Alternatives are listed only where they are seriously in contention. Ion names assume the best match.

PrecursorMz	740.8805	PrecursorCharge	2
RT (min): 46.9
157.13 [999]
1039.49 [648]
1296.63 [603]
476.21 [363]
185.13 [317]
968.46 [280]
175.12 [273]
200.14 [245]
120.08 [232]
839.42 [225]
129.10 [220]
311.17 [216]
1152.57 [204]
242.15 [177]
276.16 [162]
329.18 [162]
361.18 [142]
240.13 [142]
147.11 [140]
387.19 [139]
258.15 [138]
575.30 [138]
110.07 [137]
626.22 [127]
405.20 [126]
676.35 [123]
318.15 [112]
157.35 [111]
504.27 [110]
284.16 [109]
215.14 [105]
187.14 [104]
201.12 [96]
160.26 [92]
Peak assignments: 147.11 y1 +K, 276.16 y2 +E, 405.20 y3 +E, 504.27 y4 +V, 575.30 y5 +A, 676.35 y6 +T, 839.42 y7 +Y, 968.46 y8 +E, 1039.49 y9 +A, 1152.57 y10 +L, 1296.63 y12 +GS, 185.13 b2 +AI, 242.15 b3 +G, 329.18 b4 +S, 129.10 y1-H2O, 258.15 y2-H2O, 387.19 y3-H2O, 311.17 b4-H2O, 157.13 a2, 201.12 int(SL)
ID: AIGSLAEYTAVEEK [99%]
From protein: Enoyl reductase (ER) domain-containing protein (LOC100793908, I1N5R7); Protein positions: 112-125; Organism: Glycine max; Observed mass: 1479.746 Da

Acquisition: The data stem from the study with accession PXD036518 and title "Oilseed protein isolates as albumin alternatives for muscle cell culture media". Protease: trypsin. Tandem mass spectra were obtained on Orbitrap Exploris 480 by means of HCD fragmentation.